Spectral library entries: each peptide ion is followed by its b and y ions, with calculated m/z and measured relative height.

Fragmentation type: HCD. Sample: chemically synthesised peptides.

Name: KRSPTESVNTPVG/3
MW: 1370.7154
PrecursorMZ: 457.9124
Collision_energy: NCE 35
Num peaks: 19
175.108 122 y2
235.148 4 b4^2+
272.160 328 y3
285.203 17 b2
285.672 8 b5^2+
350.193 39 b6^2+
372.235 10 b3
373.208 21 y4
393.709 226 b7^2+
443.243 482 b8^2+
487.251 10 y5
500.265 999 b9^2+
550.788 797 b10^2+
599.315 17 b11^2+
648.849 3 b12^2+
699.378 49 b6
786.410 37 b7
885.479 75 b8
999.522 36 b9

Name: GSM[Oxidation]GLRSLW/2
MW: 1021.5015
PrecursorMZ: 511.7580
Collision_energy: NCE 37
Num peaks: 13
145.061 69 b2
205.097 358 y1
292.096 32 b3
318.181 28 y2
349.118 20 b4
439.731 10 y7^2+
561.314 175 y4
618.303 48 b6
674.398 171 y5
705.335 125 b7
731.420 999 y6
818.419 102 b8
878.455 84 y7

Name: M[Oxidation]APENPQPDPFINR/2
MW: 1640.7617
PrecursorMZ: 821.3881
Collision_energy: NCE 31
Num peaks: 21
175.119 30 y1
219.080 95 b2
289.162 74 y2
316.133 37 b3
402.246 35 y3
445.175 61 b4
542.283 86 y9^2+
559.218 115 b5
599.304 65 y10^2+
646.367 999 y5
712.352 267 y12^2+
747.870 12 y13^2+
761.394 12 y6
784.329 38 b7
858.447 516 y7
986.505 64 y8
996.409 10 b9
1083.558 802 y9
1197.601 123 y10
1326.644 41 y11
1423.696 145 y12

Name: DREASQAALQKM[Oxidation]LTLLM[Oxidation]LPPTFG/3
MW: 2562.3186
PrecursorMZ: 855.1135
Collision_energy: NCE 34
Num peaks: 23
223.108 124 y2
272.135 14 b2
324.155 25 y3
379.675 26 b7^2+
401.178 26 b3
421.208 139 y4
472.215 25 b4
518.261 999 y5
559.247 51 b5
631.345 52 y6
673.330 37 b12^2+
687.306 75 b6
729.872 40 b13^2+
758.343 99 b7
829.380 133 b8
836.938 109 b15^2+
893.480 69 b16^2+
903.499 28 y16^2+
942.464 121 b9
966.998 74 b17^2+
1023.540 49 b18^2+
1070.522 136 b10
1198.617 31 b11

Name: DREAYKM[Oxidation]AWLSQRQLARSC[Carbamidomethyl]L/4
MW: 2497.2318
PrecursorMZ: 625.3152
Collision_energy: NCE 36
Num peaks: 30
132.102 115 y1
201.093 19 b3^2+
268.136 11 y4^2+
272.135 47 b2
292.133 44 y2
379.165 20 y3
382.190 16 b6^2+
401.178 75 b3
455.708 71 b7^2+
472.215 235 b4
491.227 58 b8^2+
502.277 26 y8^2+
506.605 12 y12^3+
535.266 38 y4
566.306 66 y9^2+
579.296 16 y14^3+
593.958 12 b14^3+
606.303 92 y5
609.822 999 y10^2+
621.994 27 y15^3+
635.278 531 b5
640.808 18 b10^2+
666.364 828 y11^2+
676.349 14 y16^3+
719.387 57 y6
759.404 795 y12^2+
763.373 539 b6
794.922 874 y13^2+
847.445 60 y7
868.440 119 y14^2+

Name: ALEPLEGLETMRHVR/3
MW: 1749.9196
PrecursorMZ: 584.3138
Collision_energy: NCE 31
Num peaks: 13
175.119 60 y1
185.128 224 b2
314.171 27 b3
411.246 12 y3
464.743 26 y7^2+
549.795 190 y9^2+
614.317 213 y10^2+
653.350 22 b6
670.848 153 b12^2+
670.859 153 y11^2+
710.372 29 b7
719.385 999 y12^2+
783.906 306 y13^2+

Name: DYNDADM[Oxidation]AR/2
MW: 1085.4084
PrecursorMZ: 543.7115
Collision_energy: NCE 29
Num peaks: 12
175.119 75 y1
246.156 93 y2
279.098 360 b2
347.645 17 y6^2+
393.140 79 b3
393.191 147 y3
404.666 78 y7^2+
486.198 27 y8^2+
508.218 385 y4
579.255 487 y5
694.282 556 y6
808.325 999 y7

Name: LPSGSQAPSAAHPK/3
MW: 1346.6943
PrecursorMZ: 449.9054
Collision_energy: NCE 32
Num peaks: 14
147.113 289 y1
211.144 103 b2
244.166 445 y2
354.195 684 y7^2+
381.224 106 y3
442.230 75 b5
452.262 144 y4
523.299 236 y5
570.288 423 b6
610.331 630 y6
617.812 89 y13^2+
641.325 231 b7
707.383 999 y7
778.421 112 y8

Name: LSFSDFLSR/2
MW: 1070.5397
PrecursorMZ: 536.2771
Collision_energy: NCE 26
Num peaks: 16
175.119 23 y1
201.123 423 b2
262.151 86 y2
348.192 18 b3
375.235 91 y3
435.224 34 b4
436.219 325 y7^2+
479.735 39 y8^2+
522.303 172 y4
550.251 24 b5
637.330 300 y5
697.319 11 b6
724.362 720 y6
810.403 6 b7
871.431 999 y7
958.463 609 y8

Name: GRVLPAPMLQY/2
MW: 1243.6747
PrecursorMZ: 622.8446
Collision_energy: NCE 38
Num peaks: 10
182.081 345 y1
297.690 55 b6^2+
310.140 82 y2
313.198 65 b3
346.216 303 b7^2+
426.282 151 b4
594.372 999 b6
822.465 798 b8
935.549 204 b9
1063.608 55 b10

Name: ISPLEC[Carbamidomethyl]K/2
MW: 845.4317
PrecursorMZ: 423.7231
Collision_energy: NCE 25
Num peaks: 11
147.113 9 y1
201.123 210 b2
275.139 3 y4^2+
298.176 3 b3
307.143 79 y2
323.665 999 y5^2+
367.181 73 y6^2+
436.186 65 y3
549.270 86 y4
646.323 637 y5
733.355 156 y6

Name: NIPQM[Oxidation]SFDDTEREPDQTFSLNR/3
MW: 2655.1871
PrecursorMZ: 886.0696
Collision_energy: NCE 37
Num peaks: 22
175.119 436 y1
228.134 189 b2
289.162 108 y2
325.187 75 b3
402.246 76 y3
489.278 257 y4
539.270 32 y9^2+
636.346 271 y5
681.842 340 y11^2+
737.394 164 y6
746.363 166 y12^2+
796.887 999 y13^2+
854.400 688 y14^2+
865.453 885 y7
911.914 313 y15^2+
980.480 70 y8
985.448 295 y16^2+
1028.964 614 y17^2+
1077.532 528 y9
1102.482 147 y18^2+
1184.524 119 b20^2+
1206.575 206 y10

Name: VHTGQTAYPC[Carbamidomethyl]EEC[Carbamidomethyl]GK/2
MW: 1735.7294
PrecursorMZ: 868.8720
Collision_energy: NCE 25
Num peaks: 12
237.135 665 b2
338.182 228 b3
523.262 156 b5
695.347 226 b7
819.338 377 y14^2+
858.410 459 b8
879.333 999 y7
1042.397 267 y8
1113.434 151 y9
1214.482 291 y10
1399.562 333 y12
1500.609 768 y13